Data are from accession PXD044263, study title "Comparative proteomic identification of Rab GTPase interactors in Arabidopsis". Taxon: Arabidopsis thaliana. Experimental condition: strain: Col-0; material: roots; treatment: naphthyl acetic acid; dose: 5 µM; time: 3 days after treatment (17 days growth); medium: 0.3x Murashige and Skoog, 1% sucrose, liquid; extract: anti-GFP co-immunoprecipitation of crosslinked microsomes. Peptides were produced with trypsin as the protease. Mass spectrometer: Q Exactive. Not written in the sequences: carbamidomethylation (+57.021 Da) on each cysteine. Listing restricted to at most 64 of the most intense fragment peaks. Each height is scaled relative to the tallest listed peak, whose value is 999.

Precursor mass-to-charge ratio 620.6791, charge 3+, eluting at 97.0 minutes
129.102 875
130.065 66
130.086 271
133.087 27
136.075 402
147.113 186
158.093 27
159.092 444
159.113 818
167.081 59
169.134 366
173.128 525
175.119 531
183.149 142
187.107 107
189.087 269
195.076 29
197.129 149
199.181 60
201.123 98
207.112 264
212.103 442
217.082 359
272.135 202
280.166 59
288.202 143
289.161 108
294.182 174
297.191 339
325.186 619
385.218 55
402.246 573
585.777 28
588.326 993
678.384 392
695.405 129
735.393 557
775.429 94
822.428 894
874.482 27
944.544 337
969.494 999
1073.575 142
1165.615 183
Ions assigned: 158.093 is y1-NH3+ | 159.092 is W immonium | 169.134 is PV-CO internal | 175.119 is y1+ | 195.076 is b2-NH3+ | 197.129 is PV internal | 212.103 is b2+ | 272.135 is y2-NH3+ | 289.161 is y2+ | 297.191 is a3+ | 325.186 is b3+ | 385.218 is y3-NH3+ | 402.246 is y3+ | 588.326 is y4+ | 678.384 is b6-NH3+ | 695.405 is b6+ | 735.393 is y5+ | 775.429 is b7-NH3+ | 822.428 is y6+ | 969.494 is y7+ | 1165.615 is y9+
First choice: (+26.02)-QGLIKEPVFSFWLNR 0.90
Modified residues: an acetaldehyde adduct on the N-terminus
Calculated mass: 1859.0094 Da
Cleavages seen: 10 of 14
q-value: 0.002
Residues the ladder does not order: Q1-G2, I4-E6, P7-V8